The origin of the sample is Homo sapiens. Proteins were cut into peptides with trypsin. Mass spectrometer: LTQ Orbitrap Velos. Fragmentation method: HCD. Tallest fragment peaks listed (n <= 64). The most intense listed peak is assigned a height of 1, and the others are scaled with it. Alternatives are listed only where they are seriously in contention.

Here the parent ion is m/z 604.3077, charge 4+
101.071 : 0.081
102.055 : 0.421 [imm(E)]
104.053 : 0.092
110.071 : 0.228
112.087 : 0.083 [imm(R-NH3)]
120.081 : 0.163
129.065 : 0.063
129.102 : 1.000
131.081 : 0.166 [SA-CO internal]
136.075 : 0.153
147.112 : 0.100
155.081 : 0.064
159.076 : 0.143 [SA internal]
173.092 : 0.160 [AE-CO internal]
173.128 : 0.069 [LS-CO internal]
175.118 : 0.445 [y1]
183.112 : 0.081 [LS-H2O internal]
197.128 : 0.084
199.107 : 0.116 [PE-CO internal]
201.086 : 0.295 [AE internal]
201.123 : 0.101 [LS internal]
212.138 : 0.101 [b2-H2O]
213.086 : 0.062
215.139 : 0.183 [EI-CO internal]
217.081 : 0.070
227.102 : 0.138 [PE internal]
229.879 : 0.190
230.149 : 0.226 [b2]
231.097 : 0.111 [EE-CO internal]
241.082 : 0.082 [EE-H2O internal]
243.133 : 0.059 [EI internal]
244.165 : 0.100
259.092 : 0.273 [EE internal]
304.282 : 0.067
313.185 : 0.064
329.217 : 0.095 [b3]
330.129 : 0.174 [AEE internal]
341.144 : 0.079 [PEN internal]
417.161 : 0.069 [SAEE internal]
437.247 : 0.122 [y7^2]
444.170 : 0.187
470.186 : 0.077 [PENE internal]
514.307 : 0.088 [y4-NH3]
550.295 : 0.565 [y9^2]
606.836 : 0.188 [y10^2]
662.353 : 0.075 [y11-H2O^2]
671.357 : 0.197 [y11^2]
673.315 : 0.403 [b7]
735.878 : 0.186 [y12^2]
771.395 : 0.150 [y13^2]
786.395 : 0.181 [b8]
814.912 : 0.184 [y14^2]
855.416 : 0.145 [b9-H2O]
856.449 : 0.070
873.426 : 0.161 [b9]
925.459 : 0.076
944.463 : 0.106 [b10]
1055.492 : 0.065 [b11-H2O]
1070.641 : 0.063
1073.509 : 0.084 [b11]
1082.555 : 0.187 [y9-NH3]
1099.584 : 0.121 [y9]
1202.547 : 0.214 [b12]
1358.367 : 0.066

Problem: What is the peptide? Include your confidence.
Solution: TKVGDGDLSAEEIPENEVSLRR
Probability: 98%
Other candidates: n/a

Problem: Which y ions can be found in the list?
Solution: y1, y7, y9, y10, y11, y12, y13 and y14.

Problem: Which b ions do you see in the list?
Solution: b2, b3, b7, b8, b9, b10, b11 and b12.

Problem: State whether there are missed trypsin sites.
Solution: Total missed: 2 (after K2 and R21).